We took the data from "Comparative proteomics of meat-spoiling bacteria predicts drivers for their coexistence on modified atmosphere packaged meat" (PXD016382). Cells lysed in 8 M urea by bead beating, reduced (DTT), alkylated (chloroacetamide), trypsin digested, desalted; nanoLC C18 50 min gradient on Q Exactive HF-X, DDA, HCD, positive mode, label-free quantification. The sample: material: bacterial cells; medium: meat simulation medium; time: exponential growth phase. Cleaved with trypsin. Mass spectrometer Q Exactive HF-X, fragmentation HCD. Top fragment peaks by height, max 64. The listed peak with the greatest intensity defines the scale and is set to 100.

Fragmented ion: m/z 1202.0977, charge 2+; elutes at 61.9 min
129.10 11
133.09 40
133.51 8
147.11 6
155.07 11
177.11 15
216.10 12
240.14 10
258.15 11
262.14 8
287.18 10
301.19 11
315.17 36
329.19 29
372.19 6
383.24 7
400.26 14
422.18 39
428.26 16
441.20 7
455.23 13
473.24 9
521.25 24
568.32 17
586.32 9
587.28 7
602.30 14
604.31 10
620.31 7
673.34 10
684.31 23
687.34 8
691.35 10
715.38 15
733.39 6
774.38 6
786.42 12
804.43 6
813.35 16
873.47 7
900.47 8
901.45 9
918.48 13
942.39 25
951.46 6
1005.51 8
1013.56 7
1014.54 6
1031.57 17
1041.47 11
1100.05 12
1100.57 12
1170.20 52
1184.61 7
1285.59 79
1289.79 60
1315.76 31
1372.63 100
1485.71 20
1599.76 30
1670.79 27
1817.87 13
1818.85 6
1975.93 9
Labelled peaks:
147.11	y1
262.14	y2
422.18	y3
521.25	y4
684.31	y5
813.35	y6
942.39	y7
1041.47	y8
1285.59	y10
1372.63	y11
1485.71	y12
1599.76	y13
1670.79	y14
1817.87	y15
1975.93	y17
258.15	b3
329.19	b4
428.26	b5
733.39	b8
804.43	b9
918.48	b10
1031.57	b11
129.10	y1-H2O
951.46	y16-NH3++
240.14	b3-H2O
568.32	b7-H2O
715.38	b8-H2O
786.42	b9-H2O
900.47	b10-H2O
901.45	b10-NH3
1013.56	b11-H2O
1014.54	b11-NH3
301.19	a4
400.26	a5
216.10	SGA internal
315.17	NIS internal
Peptide: ISGAVGTFANISPFVEEYVC(+57.02)DK - 0.99
Modified residues: carbamidomethylation on C20; Chemical formula: C108H163N25O35S; Calculated monoisotopic mass: 2402.1464 Da; Share of listed intensity explained: 64%; Bonds covered: 17 of 21; Observed mass: 2402.181 Da; Order not shown by the fragments: I1-G3, G6-T7, P13-F14